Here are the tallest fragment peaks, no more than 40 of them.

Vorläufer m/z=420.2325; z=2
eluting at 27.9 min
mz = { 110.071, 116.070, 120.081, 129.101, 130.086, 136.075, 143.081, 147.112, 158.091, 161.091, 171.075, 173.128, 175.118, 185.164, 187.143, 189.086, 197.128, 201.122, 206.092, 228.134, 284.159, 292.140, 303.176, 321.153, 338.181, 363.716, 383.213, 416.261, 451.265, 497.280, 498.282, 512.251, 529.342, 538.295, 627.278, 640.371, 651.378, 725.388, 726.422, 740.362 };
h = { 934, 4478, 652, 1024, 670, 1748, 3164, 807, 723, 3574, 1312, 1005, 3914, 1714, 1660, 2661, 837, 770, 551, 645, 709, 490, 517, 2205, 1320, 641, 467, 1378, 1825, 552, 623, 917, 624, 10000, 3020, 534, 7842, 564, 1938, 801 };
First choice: STLSIYR
Probability correct: 0.98
Precursor mass error: -5.3 ppm
Backbone bonds with an ion: 5 of 6
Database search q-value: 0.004
Precursor neutral mass: 838.450 Da
Fragment matches: 136.075 (imm(Y)) | 158.091 (y1-NH3) | 161.091 (a2) | 171.075 (b2-H2O) | 173.128 (int LS-CO) | 175.118 (y1) | 189.086 (b2) | 201.122 (int LS) | 284.159 (b3-H2O) | 321.153 (y2-NH3) | 338.181 (y2) | 451.265 (y3) | 538.295 (y4) | 651.378 (y5)

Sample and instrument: Proteolysis was carried out with trypsin. Spectra from Orbitrap Exploris 480, fragmentation method HCD.